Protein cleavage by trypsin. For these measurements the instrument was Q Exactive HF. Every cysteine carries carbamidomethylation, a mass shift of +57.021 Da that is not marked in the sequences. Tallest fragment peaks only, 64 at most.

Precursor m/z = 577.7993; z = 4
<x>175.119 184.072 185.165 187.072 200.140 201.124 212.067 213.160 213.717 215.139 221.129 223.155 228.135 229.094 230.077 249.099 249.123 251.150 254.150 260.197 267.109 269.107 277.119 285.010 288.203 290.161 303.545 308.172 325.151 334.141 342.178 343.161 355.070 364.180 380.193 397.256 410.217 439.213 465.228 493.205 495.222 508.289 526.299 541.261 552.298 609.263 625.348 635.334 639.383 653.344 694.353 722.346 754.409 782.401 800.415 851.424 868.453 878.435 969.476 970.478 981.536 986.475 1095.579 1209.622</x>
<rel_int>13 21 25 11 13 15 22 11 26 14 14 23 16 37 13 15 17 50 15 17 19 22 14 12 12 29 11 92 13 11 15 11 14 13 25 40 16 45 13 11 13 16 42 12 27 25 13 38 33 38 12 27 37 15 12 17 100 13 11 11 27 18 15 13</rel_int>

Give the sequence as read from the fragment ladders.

Given a precursor m/z of 577.7993 and a charge of 4+, the neutral mass equals 2307.168 Da.

y series | from C-terminus | start H2O + H+ (19.018):
y2 260.197: +241.179 = possibly K + L/I
y3 397.256: +137.059 = H
y4 526.299: +129.043 = E
y5 639.383: +113.084 = L/I
y6 754.409: +115.026 = D
y7 868.453: +114.044 = N
y8 981.536: +113.083 = L/I
y9 1095.579: +114.043 = N
y10 1209.622: +114.043 = N
Mass difference, last y ion to MH+: 1098.55 = an open gap

b ladder (N-terminus first), start = proton (1.007):
b? 308.172: +307.165 = an open gap
b? 439.213: +131.041 = M
b? 552.298: +113.085 = L/I
b? 653.344: +101.046 = T
b? 800.415: +147.071 = F
b? 986.475: +186.060 = possibly W, or A + D, or E + G

Across the two ladders, b 986.475 to the complement of y 1209.622: 113.09 = L/I

Combined: <307.165>MLTF<186.060>LNNLNDLEH<241.179>. These steps give only the mass of each gap. Leu and Ile weigh the same, so both are written L.

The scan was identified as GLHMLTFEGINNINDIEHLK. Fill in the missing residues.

307.165 Da is GLH, whose residues add up to 307.164.
186.060 Da is EG, whose residues add up to 186.064.
241.179 Da is LK, whose residues add up to 241.179.
The whole peptide comes to 2307.168 Da, against 2307.168 measured.

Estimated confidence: 0.99
Labelled peaks: y2 = 260.197, y3 = 397.256, y4 = 526.299, y5 = 639.383, y6 = 754.409, y7 = 868.453, y8 = 981.536, y9 = 1095.579, y10 = 1209.622, b3 = 308.172, b4 = 439.213, b5 = 552.298, b6 = 653.344, b7 = 800.415, b8^2+ = 465.228, b9 = 986.475, y4-H2O = 508.289, y7-NH3 = 851.424, b3-H2O = 290.161, b6-H2O = 635.334, b7-H2O = 782.401, a6 = 625.348, internal EG = 187.072, internal IN-CO = 200.140, internal LT = 215.139, internal TF-CO = 221.129, internal LH-CO = 223.155, internal IN = 228.135, internal NN = 229.094, internal ND = 230.077, internal EH-H2O = 249.099, internal TF = 249.123, internal LH = 251.150, internal EH = 267.109, internal HM = 269.107, internal FE = 277.119, internal FEG = 334.141, internal INN = 342.178, internal IND = 343.161, internal IEH = 380.193, internal DIEH = 495.222